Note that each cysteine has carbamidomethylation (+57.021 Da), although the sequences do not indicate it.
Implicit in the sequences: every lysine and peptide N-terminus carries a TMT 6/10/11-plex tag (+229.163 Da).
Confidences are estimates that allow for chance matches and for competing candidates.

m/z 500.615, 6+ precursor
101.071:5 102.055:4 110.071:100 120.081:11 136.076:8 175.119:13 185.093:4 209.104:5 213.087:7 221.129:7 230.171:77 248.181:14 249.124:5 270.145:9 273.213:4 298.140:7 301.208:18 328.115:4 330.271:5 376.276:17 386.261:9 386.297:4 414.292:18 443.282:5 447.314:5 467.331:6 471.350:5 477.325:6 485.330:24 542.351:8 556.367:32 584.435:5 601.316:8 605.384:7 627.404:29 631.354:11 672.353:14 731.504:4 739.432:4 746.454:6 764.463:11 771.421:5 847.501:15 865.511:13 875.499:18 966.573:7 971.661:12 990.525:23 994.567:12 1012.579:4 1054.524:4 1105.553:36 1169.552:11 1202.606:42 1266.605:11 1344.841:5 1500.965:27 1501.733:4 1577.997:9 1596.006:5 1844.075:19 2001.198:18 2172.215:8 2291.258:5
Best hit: AIAAAHTFLLKHPDDEM(ox)MKR
Probability correct: 55%
Also possible: AIAAAHTFLLKHPDDEMM(ox)KR, probability 45%
Too few site-determining ions to place the modification firmly.
From protein: Cartilage-associated protein (CRTAP, O75718)
Fragment ions (first sequence): 110.071 imm(H), 230.171 whole tag, 1202.606 y8-CH4SO, 1105.553 y7-CH4SO, 556.367 b4, 627.404 b5, 485.330 b3, 990.525 y6-CH4SO, 414.292 b2, 301.208 b1, 875.499 y5-CH4SO, 847.501 b7-H2O, 865.511 b7, 175.119 y1, 994.567 b8-H2O, 1169.552 y7, 120.081 imm(F), 764.463 b6, 1266.605 y8, 1577.997 b11-H2O, 221.129 TF-CO internal, 213.087 PD internal, 746.454 b6-H2O, 471.350 LK internal, 249.124 TF internal, 1596.006 b11, 584.435 LLK internal, 209.104 AH internal, 1054.524 y6, 273.213 a1, 185.093 PD-CO internal, 328.115 PDD internal, 1012.579 b8, 102.055 imm(E), 731.504 FLLK internal, 386.297 a2

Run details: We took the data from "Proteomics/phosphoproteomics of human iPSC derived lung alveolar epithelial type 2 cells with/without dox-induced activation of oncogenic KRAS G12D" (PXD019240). Sample from Homo sapiens. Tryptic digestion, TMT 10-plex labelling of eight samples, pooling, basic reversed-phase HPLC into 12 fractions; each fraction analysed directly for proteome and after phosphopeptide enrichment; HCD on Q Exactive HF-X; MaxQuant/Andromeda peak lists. The sample: strain: iPSC line with NKX2-1 GFP and SFTPC tdTomato reporters; material: iPSC-derived alveolar epithelial type 2 cells; genotype: doxycycline-inducible KRAS G12D in AAVS1; extract: whole proteome; tmt mix: doxycycline vs vehicle. The peptides come from proteins digested with trypsin. Spectra from Q Exactive HF-X. Where isotope peaks gave a fragment's charge, it was converted to its singly charged m/z.